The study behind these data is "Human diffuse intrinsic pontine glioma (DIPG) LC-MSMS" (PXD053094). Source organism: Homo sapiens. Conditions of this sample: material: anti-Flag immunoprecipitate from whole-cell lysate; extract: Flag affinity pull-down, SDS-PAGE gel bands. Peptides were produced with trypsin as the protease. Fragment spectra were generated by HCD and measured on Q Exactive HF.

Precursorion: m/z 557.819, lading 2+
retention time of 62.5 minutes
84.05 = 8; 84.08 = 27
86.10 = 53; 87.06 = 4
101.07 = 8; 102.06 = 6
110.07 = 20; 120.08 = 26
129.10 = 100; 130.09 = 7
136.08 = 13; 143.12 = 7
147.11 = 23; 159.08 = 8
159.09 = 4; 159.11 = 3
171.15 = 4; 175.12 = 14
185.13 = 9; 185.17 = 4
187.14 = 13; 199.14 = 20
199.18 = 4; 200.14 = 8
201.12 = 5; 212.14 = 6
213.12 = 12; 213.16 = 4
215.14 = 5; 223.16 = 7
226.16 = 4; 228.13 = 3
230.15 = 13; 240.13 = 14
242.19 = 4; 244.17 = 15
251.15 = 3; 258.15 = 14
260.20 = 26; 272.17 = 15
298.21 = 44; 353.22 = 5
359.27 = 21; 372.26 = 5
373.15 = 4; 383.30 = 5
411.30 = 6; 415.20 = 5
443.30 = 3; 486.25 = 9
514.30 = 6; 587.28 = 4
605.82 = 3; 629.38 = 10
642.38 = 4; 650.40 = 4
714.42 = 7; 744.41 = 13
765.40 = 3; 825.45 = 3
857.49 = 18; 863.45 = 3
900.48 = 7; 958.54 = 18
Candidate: [Carbamidomethyl]-VTLDWAKPK, 85%
Elemental formula: C52H83N13O14
Explained intensity: 51%
Bond coverage: 8 of 8
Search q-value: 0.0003
Protein: Nucleolin (NCL, P19338)
Position in protein: 640-648
Fragment assignments: 84.08 [K-NH3 immonium], 86.10 [L/I immonium], 129.10 [a1+], 130.09 [y1-NH3+], 147.11 [y1+], 159.09 [W immonium], 187.14 [int(TL-CO)], 200.14 [int(AK)], 215.14 [int(TL)], 226.16 [y2-H2O+], 230.15 [a2+], 240.13 [b2-H2O+], 244.17 [y2+], 258.15 [b2+], 353.22 [b3-H2O+], 372.26 [y3+], 373.15 [int(DWA)], 415.20 [int(LDW)], 443.30 [y4+], 629.38 [y5+], 744.41 [y6+], 857.49 [y7+], 958.54 [y8+]